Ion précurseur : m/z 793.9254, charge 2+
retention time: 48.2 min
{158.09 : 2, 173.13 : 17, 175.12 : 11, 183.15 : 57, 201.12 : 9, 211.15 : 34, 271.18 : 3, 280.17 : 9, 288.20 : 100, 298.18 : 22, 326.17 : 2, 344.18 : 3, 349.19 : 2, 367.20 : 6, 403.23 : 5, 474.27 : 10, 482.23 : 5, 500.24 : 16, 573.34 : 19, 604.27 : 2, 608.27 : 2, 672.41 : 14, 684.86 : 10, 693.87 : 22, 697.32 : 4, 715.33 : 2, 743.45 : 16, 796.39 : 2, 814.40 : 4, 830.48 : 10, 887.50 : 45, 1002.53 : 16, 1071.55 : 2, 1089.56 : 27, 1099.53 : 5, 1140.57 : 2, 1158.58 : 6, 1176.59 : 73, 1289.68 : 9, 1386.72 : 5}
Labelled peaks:
y1	175.12
y2	288.20
y3	403.23
y4	474.27
y5	573.34
y6	672.41
y7	743.45
y8	830.48
y9	887.50
y10	1002.53
y11	1089.56
y12	1176.59
y13	1289.68
y14	1386.72
y14(2+)	693.87
b2	201.12
b3	298.18
y1-NH3	158.09
y2-NH3	271.18
y11-H2O	1071.55
y12-H2O	1158.58
y14-H2O(2+)	684.86
b3-H2O	280.17
a2	173.13
IP-CO internal	183.15
IP internal	211.15
PLSSD internal	500.24
First choice: SIPLSSDGSAVVADLR
Certainty: 99%
PTMs: none; Calculated monoisotopic mass: 1585.8312 Da; Precursor error: +3.2 ppm; Observed mass: 1585.836 Da; Residues the ladder does not order: S1-I2

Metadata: The sample originates from Homo sapiens. Ion dissociation was performed by HCD.